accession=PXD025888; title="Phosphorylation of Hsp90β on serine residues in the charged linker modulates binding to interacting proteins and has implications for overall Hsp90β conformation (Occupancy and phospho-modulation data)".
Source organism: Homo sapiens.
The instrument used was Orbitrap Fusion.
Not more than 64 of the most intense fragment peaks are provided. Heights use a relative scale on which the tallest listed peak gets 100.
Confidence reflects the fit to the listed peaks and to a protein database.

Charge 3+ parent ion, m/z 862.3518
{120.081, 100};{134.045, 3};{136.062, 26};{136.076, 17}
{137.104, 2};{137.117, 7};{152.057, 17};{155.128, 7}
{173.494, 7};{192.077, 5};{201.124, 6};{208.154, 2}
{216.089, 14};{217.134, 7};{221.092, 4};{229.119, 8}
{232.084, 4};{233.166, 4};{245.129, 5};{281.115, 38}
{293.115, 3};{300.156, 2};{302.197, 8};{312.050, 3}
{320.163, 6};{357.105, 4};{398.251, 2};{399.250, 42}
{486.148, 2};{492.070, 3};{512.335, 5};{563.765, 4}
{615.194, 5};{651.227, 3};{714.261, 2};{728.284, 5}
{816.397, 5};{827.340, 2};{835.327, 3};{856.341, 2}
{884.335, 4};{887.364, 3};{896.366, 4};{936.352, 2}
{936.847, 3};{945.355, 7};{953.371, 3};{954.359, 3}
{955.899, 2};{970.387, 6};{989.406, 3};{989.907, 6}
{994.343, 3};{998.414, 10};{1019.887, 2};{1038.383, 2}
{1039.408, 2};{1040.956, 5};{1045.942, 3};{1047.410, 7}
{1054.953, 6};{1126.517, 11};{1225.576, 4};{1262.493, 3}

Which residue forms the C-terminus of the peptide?
Lysine, written K.

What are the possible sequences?
YGVYEDENYEVGS(ph)DDEEIPFK(+8)
Posterior probability: 99%

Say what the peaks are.
155.128 is y1 | 302.197 is y2 | 399.250 is y3 | 512.335 is y4 | 221.092 is b2 | 320.163 is b3 | 856.341 is b7 | 970.387 is b8 | 1262.493 is b10 | 137.117 is y1-H2O | 1126.517 is y10-H3PO4 | 563.765 is y10-H3PO4^2+ | 201.124 is int. EV-CO | 217.134 is int. PF-CO | 229.119 is int. EV | 245.129 is int. PF | 293.115 is int. YE | 120.081 is imm F | 136.076 is imm Y